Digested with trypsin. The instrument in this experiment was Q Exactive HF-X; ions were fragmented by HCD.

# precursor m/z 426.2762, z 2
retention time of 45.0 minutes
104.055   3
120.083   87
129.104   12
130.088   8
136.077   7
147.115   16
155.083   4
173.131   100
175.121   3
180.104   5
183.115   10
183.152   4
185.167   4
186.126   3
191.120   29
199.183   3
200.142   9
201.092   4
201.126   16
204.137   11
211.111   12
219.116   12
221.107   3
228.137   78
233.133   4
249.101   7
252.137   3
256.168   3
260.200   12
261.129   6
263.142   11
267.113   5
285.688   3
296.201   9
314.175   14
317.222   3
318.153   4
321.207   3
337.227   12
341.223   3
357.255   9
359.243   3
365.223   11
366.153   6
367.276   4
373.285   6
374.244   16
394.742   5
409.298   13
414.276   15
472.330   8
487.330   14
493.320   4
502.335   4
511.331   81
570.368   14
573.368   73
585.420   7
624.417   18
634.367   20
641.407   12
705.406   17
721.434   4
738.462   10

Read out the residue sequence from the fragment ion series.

Given a precursor m/z of 426.2762 and a charge of 2+, the neutral mass equals 850.538 Da.

y series, C-terminal end first, starting from the mass of water plus a proton (19.018):
y1 147.115: +128.097 = K
y2 260.200: +113.085 = L/I
y3 357.255: +97.055 = P
y4 414.276: +57.021 = G
y5 511.331: +97.055 = P
y6 624.417: +113.086 = L/I
y7 738.462: +114.045 = N
From the last y ion to the whole peptide (MH+): 113.08 = L/I

In the b series, reading runs from the N-terminus and begins at a proton (1.007):
b2 228.137: +227.130 = a gap that fits A + R, or L/I + N, or Q + V (order open)
b3 341.223: +113.086 = L/I

The matched peptide reads LNIPGPIK and has a calculated mass of 850.528 Da. Telling L from I takes more than these masses.

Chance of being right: 99%
Peak annotations: 147.12 [y(1)], 260.20 [y(2)], 357.26 [y(3)], 414.28 [y(4)], 511.33 [y(5)], 256.17 [y(5)^2], 624.42 [y(6)], 738.46 [y(7)], 228.14 [b(2)], 341.22 [b(3)], 129.10 [y(1)-18], 130.09 [y(1)-17], 721.43 [y(7)-17], 211.11 [b(2)-17], 200.14 [a(2)], 252.14 [int. PGP], 365.22 [int. IPGP]
Further peaks fit a co-eluting peptide: FAM[Oxidation]IGLGK (2+, m/z 426.74): 204.14 [y(2)], 219.12 [b(2)], 317.22 [y(3)], 366.15 [b(3)], 374.24 [y(4)], 487.33 [y(5)], 634.37 [y(6)], 705.41 [y(7)]